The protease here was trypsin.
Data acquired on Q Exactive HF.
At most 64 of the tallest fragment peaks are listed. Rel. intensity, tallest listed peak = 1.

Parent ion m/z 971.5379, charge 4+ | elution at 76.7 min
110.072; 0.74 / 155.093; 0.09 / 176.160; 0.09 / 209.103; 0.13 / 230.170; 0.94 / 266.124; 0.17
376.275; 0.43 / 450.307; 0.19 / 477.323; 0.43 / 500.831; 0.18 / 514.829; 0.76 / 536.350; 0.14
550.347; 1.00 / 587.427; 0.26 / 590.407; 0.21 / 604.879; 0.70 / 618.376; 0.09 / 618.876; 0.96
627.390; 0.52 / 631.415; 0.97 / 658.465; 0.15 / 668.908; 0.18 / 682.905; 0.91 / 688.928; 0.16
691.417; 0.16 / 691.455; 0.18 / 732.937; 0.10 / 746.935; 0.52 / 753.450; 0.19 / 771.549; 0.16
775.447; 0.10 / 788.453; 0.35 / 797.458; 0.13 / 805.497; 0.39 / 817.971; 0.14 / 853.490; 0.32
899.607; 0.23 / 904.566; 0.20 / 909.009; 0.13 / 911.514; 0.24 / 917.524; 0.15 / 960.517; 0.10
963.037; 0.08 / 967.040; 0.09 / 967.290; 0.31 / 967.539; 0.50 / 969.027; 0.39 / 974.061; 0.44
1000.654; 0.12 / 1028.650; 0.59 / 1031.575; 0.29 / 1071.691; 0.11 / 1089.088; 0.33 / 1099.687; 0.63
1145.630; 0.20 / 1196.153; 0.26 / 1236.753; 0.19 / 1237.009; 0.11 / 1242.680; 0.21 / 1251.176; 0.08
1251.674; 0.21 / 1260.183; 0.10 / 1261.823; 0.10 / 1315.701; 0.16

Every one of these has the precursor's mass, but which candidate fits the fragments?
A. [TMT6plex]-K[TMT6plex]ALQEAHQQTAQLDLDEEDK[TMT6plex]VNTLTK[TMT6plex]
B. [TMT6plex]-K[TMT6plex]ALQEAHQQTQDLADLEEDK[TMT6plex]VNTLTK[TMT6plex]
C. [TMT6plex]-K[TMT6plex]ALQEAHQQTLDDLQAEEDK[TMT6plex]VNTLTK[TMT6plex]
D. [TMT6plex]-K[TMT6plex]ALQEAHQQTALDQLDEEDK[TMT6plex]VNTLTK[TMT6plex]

Answer: C

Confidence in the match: 0.99
Labelled peaks: 550.35 (b6 2+); 631.42 (y7 2+); 618.88 (b7 2+); 230.17 (whole tag); 682.91 (b8 2+); 514.83 (b5 2+); 110.07 (imm. H); 1099.69 (b6); 1028.65 (b5); 746.94 (b9 2+); 967.54 (precursor-NH3 4+ isotope); 974.06 (y13 2+); 376.28 (y1); 477.32 (y2); 805.50 (y5); 969.03 (b13 2+); 788.45 (b10-H2O 2+); 1089.09 (y15 2+); 853.49 (y11 2+); 967.29 (precursor-NH3 4+); 1031.58 (y14 2+); 1196.15 (y17 2+); 587.43 (b1); 911.51 (b12 2+); 899.61 (b4); 1251.67 (y18-NH3 2+); 590.41 (y3); 904.57 (y6); 1145.63 (y16 2+); 450.31 (b4 2+); 1236.75 (b7); 753.45 (y9 2+); 691.46 (y4); 266.12 (internal-HQ); 771.55 (b3); 688.93 (y8 2+); 1315.70 (y19-NH3 2+); 917.52 (y12 2+); 658.47 (b2); 817.97 (y10 2+); 209.10 (internal-AH); 797.46 (b10 2+); 909.01 (y12-NH3 2+); 1000.65 (a5); 1071.69 (a6); 1261.82 (y7); 1260.18 (y18 2+); 960.52 (b13-NH3 2+); 967.04 (precursor-H2O 4+); 1251.18 (y18-H2O 2+)